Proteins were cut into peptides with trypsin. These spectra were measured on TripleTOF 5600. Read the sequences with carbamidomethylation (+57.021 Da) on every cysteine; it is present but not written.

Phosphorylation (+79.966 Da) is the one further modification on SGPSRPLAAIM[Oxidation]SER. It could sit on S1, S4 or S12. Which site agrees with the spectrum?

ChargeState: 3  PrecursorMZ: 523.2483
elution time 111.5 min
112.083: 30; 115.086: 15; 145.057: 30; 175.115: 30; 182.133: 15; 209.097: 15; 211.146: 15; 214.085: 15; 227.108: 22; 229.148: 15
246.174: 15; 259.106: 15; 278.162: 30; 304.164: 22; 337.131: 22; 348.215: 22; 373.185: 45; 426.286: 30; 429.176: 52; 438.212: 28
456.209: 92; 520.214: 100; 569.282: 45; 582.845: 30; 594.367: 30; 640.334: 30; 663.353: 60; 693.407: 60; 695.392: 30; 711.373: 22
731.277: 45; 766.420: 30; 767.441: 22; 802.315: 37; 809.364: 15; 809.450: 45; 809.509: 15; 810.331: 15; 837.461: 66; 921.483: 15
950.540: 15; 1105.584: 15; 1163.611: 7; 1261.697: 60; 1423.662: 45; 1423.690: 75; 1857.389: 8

The modification is located at S12, i.e. SGPSRPLAAIM[Oxidation]S[Phospho]ER. The signal assigned to y5 at 731.277, y6 at 802.315 and b9 at 837.461 is compatible with S12 and not with S4. There is a fit between y5 at 731.277, b9 at 837.461 and y12 at 1423.690 and S12, and none between y5 at 731.277, b9 at 837.461 and y12 at 1423.690 and S1.

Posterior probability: 99%
Interpreted peaks: 304.164 y2 | 373.185 y3-H3PO4 | 520.214 y4-H3PO4 | 663.353 y12-H3PO4^2+ | 695.392 b7 | 731.277 y5 | 766.420 b8 | 802.315 y6 | 837.461 b9 | 950.540 b10 | 1423.690 y12